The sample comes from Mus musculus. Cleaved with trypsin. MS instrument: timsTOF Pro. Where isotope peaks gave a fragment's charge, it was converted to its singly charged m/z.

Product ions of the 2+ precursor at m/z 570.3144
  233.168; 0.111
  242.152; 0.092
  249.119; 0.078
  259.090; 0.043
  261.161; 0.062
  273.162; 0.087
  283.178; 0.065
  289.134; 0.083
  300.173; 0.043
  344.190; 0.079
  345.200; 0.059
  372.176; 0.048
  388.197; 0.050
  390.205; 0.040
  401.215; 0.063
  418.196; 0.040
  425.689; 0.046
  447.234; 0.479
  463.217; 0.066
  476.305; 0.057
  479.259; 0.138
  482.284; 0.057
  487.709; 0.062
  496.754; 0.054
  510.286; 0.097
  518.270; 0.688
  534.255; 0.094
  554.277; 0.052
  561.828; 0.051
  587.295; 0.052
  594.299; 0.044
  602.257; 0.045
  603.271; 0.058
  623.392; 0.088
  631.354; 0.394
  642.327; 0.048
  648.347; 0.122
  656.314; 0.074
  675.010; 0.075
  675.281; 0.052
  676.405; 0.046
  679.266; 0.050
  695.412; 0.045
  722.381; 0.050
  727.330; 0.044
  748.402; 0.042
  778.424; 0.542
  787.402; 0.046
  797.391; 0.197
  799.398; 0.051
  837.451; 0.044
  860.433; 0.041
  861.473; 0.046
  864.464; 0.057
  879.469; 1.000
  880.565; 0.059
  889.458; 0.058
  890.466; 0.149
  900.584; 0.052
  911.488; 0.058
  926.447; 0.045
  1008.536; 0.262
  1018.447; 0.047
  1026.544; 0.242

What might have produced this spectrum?
LFTFIAGWGK - 99%

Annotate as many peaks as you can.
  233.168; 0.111 unknown
  242.152; 0.092 unknown
  249.119; 0.078 unknown
  259.090; 0.043 unknown
  261.161; 0.062 b2
  273.162; 0.087 unknown
  283.178; 0.065 unknown
  289.134; 0.083 unknown
  300.173; 0.043 unknown
  344.190; 0.079 unknown
  345.200; 0.059 unknown
  372.176; 0.048 unknown
  388.197; 0.050 unknown
  390.205; 0.040 unknown
  401.215; 0.063 unknown
  418.196; 0.040 unknown
  425.689; 0.046 unknown
  447.234; 0.479 y4
  463.217; 0.066 unknown
  476.305; 0.057 unknown
  479.259; 0.138 unknown
  482.284; 0.057 unknown
  487.709; 0.062 unknown
  496.754; 0.054 unknown
  510.286; 0.097 unknown
  518.270; 0.688 y5
  534.255; 0.094 unknown
  554.277; 0.052 unknown
  561.828; 0.051 unknown
  587.295; 0.052 unknown
  594.299; 0.044 unknown
  602.257; 0.045 unknown
  603.271; 0.058 unknown
  623.392; 0.088 unknown
  631.354; 0.394 y6
  642.327; 0.048 unknown
  648.347; 0.122 unknown
  656.314; 0.074 unknown
  675.010; 0.075 unknown
  675.281; 0.052 unknown
  676.405; 0.046 unknown
  679.266; 0.050 unknown
  695.412; 0.045 unknown
  722.381; 0.050 unknown
  727.330; 0.044 unknown
  748.402; 0.042 unknown
  778.424; 0.542 y7
  787.402; 0.046 unknown
  797.391; 0.197 unknown
  799.398; 0.051 unknown
  837.451; 0.044 unknown
  860.433; 0.041 unknown
  861.473; 0.046 unknown
  864.464; 0.057 unknown
  879.469; 1.000 y8
  880.565; 0.059 unknown
  889.458; 0.058 unknown
  890.466; 0.149 unknown
  900.584; 0.052 unknown
  911.488; 0.058 unknown
  926.447; 0.045 unknown
  1008.536; 0.262 y9-H2O
  1018.447; 0.047 unknown
  1026.544; 0.242 y9

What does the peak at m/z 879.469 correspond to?
The peak at m/z 879.469 comes from y8, that is, the last 8 residues (TFIAGWGK), charge 1+.